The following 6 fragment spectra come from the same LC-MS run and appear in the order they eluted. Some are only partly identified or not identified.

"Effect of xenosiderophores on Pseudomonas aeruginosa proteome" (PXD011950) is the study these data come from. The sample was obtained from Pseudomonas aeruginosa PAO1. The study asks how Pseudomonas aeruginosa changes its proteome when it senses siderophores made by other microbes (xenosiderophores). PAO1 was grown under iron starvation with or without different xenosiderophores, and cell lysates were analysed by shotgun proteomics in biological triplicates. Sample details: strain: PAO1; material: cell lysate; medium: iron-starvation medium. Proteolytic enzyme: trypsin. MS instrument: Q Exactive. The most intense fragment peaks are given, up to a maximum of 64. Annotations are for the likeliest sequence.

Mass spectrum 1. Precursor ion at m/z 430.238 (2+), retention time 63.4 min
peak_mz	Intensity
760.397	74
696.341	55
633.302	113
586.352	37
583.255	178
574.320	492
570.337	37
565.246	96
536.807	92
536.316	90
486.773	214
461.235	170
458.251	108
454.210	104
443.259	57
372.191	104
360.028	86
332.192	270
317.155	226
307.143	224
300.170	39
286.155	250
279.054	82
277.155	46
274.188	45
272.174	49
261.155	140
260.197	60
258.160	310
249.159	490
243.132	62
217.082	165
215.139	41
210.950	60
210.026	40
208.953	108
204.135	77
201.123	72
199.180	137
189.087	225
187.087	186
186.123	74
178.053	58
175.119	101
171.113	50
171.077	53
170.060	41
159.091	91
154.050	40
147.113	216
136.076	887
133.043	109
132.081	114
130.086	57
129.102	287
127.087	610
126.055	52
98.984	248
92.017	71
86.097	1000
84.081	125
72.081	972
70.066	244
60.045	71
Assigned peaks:
y_1 +K	147.113
y_2 +G	204.135
y_3 +G	261.155
y_4 +A	332.192
y_5 +E	461.235
y_6 +L	574.320
y_7 +W	760.397
b_2 +VW	286.155
y_1-H2O	129.102
y_1-NH3	130.086
y_2-H2O	186.123
y_7-NH3++	372.191
a_2	258.160
imm(V)	72.081
imm(K-NH3)	84.081
imm(L/I)	86.097
imm(W)	159.091
Plausible peptides:
1) VWLEAGGK: almost certain
Calculated mass: 858.4600 Da
Backbone bonds with an ion: 7 of 7
Protein match: Probable aldehyde dehydrogenase (PA5312, Q9HTP2)

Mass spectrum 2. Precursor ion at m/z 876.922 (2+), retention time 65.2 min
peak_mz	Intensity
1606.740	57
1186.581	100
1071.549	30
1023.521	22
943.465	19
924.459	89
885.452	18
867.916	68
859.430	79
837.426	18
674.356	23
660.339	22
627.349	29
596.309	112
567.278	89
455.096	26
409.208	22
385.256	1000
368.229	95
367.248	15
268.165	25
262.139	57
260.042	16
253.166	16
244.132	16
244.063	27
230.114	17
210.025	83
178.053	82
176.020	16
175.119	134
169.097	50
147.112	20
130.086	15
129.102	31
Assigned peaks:
y_1 +K	147.112
y_2 +D	262.139
y_3 +F	409.208
y_5 +GT	567.278
b_5	627.349
b_9	1071.549
b_10 +D	1186.581
b_14	1606.740
y_1-H2O	129.102
y_1-NH3	130.086
y_2-H2O	244.132
b_2-NH3	253.166
precursor-H2O++	867.916
Plausible peptides:
1) LRDLETQSQDGTFDK: highly likely
Calculated mass: 1751.8326 Da
Backbone bonds with an ion: 6 of 14
Protein match: Small ribosomal subunit protein uS2 (rpsB, O82850)

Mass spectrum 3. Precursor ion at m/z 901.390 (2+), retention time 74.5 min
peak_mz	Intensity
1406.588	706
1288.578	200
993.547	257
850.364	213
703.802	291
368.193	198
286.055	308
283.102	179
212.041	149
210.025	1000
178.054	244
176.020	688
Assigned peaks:
y_7	850.364
y_12	1406.588
y_12++	703.802
b_3 +[Gln->pyro-Glu]-QNG	283.102
Plausible peptides:
1) [Gln->pyro-Glu]-QNGIPAEC[Carbamidomethyl]VHAYC[Carbamidomethyl]GSR: about even

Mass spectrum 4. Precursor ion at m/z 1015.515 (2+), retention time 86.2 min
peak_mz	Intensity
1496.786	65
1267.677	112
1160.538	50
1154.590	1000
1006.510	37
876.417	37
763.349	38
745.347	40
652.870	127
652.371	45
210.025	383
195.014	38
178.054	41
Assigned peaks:
y_11	1154.590
y_12 +I	1267.677
y_14 +TQ	1496.786
b_7	763.349
b_7-H2O	745.347
precursor-H2O++	1006.510
Plausible peptides:
1) MASLMTQIPHTSAAQTVSR: about even

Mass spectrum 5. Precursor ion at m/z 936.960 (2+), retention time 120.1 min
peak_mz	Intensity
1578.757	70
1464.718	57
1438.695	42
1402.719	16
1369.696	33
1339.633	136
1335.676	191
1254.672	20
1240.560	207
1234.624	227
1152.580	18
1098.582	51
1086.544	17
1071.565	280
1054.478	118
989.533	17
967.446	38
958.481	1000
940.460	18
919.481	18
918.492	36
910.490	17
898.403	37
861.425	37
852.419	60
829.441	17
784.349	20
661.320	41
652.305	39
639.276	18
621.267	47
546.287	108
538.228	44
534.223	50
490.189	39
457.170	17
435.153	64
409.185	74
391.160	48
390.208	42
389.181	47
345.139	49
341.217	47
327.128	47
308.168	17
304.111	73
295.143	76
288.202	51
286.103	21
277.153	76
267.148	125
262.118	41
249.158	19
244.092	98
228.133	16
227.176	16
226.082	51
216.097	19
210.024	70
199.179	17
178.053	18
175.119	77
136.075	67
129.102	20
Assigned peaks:
y_1 +R	175.119
y_2 +L	288.202
y_4 +EE	546.287
y_7 +SLD	861.425
y_8 +P	958.481
y_9 +L	1071.565
y_10 +Y	1234.624
y_11 +T	1335.676
y_12 +E	1464.718
y_13 +N	1578.757
b_2 +FF	295.143
b_3 +N	409.185
b_4 +E	538.228
b_5 +T	639.276
b_5-H2O	621.267
b_7-NH3	898.403
a_2	267.148
internal-NE-CO	216.097
internal-NE-H2O	226.082
internal-NE	244.092
internal-YL-CO	249.158
internal-FN	262.118
internal-YL	277.153
internal-NET-H2O	327.128
internal-NET	345.139
internal-FNE	391.160
imm(Y)	136.075
Plausible peptides:
1) FFNETYLPSLDEELR: highly likely
Calculated mass: 1871.8941 Da
Backbone bonds with an ion: 10 of 14
Protein match: O-antigen chain length regulator (wzz, G3XCY2)
Probably mixed in: SSEMVVWSDSLFDQSR (2+, m/z 936.93): b_3 304.111, y_3 390.208, b_4 435.153, b_5 534.223, y_5 652.305, y_7 852.419, y_8 967.446, y_9 1054.478, y_10 1240.560, y_11 1339.633, y_12 1438.695

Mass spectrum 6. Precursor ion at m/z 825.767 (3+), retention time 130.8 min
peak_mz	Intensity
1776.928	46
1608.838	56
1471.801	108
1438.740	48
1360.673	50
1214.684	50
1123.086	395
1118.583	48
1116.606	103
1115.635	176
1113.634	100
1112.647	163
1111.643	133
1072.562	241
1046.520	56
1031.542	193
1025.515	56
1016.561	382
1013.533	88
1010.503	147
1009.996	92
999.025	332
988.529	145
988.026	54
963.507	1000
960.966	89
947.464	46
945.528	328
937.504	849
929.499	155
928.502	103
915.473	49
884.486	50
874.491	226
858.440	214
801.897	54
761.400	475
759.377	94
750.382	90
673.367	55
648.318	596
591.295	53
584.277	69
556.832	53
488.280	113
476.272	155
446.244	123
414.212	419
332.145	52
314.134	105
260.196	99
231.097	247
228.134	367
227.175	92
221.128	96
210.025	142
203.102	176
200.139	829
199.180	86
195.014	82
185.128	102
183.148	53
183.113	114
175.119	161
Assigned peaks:
y_2 +LK	260.196
y_4 +SE	476.272
y_5 +D	591.295
y_6 +G	648.318
y_7 +L	761.400
y_8 +I	874.491
y_9 +A	945.528
y_10 +A	1016.561
y_11 +V	1115.635
y_12 +V	1214.684
y_15 +GAE	1471.801
y_16 +H	1608.838
y_18 +PA	1776.928
y_19++ +P	937.504
y_20++ +T	988.026
y_21++ +S	1031.542
b_2 +NL	228.134
b_3 +W	414.212
b_13	1360.673
y_9-NH3	928.502
b_5-H2O	584.277
a_2	200.139
internal-AI	185.128
internal-IL-CO	199.180
internal-IL	227.175
Plausible peptides:
1) NLWSTPPAHGAEVVAAILGDSELK: almost certain
Calculated mass: 2474.2805 Da
Backbone bonds with an ion: 17 of 23
Protein match: Aromatic-amino-acid aminotransferase (phhC, P43336)